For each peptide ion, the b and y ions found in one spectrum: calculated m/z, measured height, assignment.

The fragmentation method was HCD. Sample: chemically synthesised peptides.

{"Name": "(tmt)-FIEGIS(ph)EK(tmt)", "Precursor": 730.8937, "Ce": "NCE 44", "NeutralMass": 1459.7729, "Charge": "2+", "peak_mz": [376.276, 377.239, 490.323, 505.318, 619.365, 676.387, 789.471], "ab": [50, 100, 28, 12, 33, 24, 9], "ion": ["y1", "b1", "b2", "y2", "b3", "b4", "b5"]}

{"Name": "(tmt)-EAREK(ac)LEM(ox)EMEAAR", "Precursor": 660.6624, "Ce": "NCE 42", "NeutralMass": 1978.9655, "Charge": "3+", "peak_mz": [175.119, 246.156, 293.679, 317.193, 358.200, 359.213, 430.250, 443.253, 446.236, 499.795, 564.317, 577.276, 637.834, 702.356, 706.319, 715.394, 767.876, 832.397, 885.499, 1127.626], "ab": [100, 11, 13, 47, 8, 23, 10, 17, 13, 12, 39, 28, 3, 10, 16, 60, 4, 4, 3, 3], "ion": ["y1", "y2", "b3++", "y3", "b4++", "b1", "b2", "b5++", "y4", "b6++", "b7++", "y5", "b8++", "b9++", "y6", "b4", "b10++", "b11++", "b5", "b7"]}

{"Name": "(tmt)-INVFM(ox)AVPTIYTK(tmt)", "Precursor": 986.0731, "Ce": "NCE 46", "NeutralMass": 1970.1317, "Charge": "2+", "peak_mz": [343.254, 376.276, 457.297, 477.323, 556.366, 640.387, 703.434, 753.471, 850.469, 854.518, 921.507, 951.571], "ab": [56, 33, 100, 26, 45, 21, 37, 9, 5, 2, 2, 11], "ion": ["b1", "y1", "b2", "y2", "b3", "y3", "b4", "y4", "b5", "y5", "b6", "y6"]}

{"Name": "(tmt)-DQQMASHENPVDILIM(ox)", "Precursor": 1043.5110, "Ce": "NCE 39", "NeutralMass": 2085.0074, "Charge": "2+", "peak_mz": [166.053, 279.137, 345.197, 473.256, 578.766, 601.314, 635.788, 684.314, 732.355, 733.848, 791.362, 803.392, 890.424, 1027.483, 1156.525, 1270.568], "ab": [29, 14, 35, 13, 61, 46, 100, 21, 43, 6, 47, 56, 77, 15, 11, 11], "ion": ["y1", "y2", "b1", "b2", "b8++", "b3", "b9++", "b10++", "b4", "b11++", "b12++", "b5", "b6", "b7", "b8", "b9"]}

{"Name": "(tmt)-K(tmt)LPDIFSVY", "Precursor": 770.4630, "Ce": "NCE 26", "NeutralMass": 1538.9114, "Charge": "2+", "peak_mz": [182.081, 281.150, 456.800, 513.342, 515.250, 586.876, 630.392, 679.926, 700.512, 840.414, 912.592, 953.498, 1025.676, 1172.744, 1259.776], "ab": [2, 4, 33, 14, 1, 37, 79, 100, 7, 2, 4, 2, 5, 5, 3], "ion": ["y1", "y2", "b4++", "b5++", "y4", "b6++", "b7++", "b8++", "b2", "y7", "b4", "y8", "b5", "b6", "b7"]}

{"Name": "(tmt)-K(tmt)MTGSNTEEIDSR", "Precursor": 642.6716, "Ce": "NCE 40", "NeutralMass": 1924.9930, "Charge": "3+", "peak_mz": [175.119, 262.151, 377.178, 482.289, 490.262, 539.310, 589.834, 619.305, 654.355, 718.876, 748.347, 775.418, 832.932, 849.395, 876.448], "ab": [27, 100, 2, 3, 4, 12, 8, 5, 17, 16, 2, 1, 11, 2, 2], "ion": ["y1", "y2", "y3", "b5++", "y4", "b6++", "b7++", "y5", "b8++", "b9++", "y6", "b10++", "b11++", "y7", "b12++"]}

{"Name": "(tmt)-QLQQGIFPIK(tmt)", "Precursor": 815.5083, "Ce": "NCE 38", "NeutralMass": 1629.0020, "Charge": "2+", "peak_mz": [358.229, 376.276, 471.313, 489.360, 586.413, 599.371, 727.430, 733.481, 784.451, 846.565, 897.536, 903.586, 1031.645, 1044.604, 1159.704, 1254.741, 1272.788], "ab": [89, 76, 41, 6, 100, 34, 21, 41, 34, 4, 29, 14, 5, 21, 4, 3, 4], "ion": ["b1", "y1", "b2", "y2", "y3", "b3", "b4", "y4", "b5", "y5", "b6", "y6", "y7", "b7", "y8", "b9", "y9"]}

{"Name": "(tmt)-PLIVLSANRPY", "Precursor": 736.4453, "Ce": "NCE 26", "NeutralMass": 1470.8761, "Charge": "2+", "peak_mz": [182.081, 279.134, 435.235, 440.307, 549.278, 553.391, 597.382, 620.315, 645.908, 652.460, 707.347, 765.544, 820.431, 852.576, 919.500, 1032.584, 1145.668, 1193.757], "ab": [2, 24, 2, 21, 4, 29, 100, 5, 11, 17, 12, 14, 13, 5, 16, 8, 3, 2], "ion": ["y1", "y2", "y3", "b2", "y4", "b3", "b9++", "y5", "b10++", "b4", "y6", "b5", "y7", "b6", "y8", "y9", "y10", "b9"]}

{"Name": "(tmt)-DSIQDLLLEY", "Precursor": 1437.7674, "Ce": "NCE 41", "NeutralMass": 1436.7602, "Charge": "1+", "peak_mz": [345.197, 432.229, 545.313, 673.372, 788.399, 901.483, 1014.567], "ab": [27, 37, 15, 14, 100, 13, 3], "ion": ["b1", "b2", "b3", "b4", "b5", "b6", "b7"]}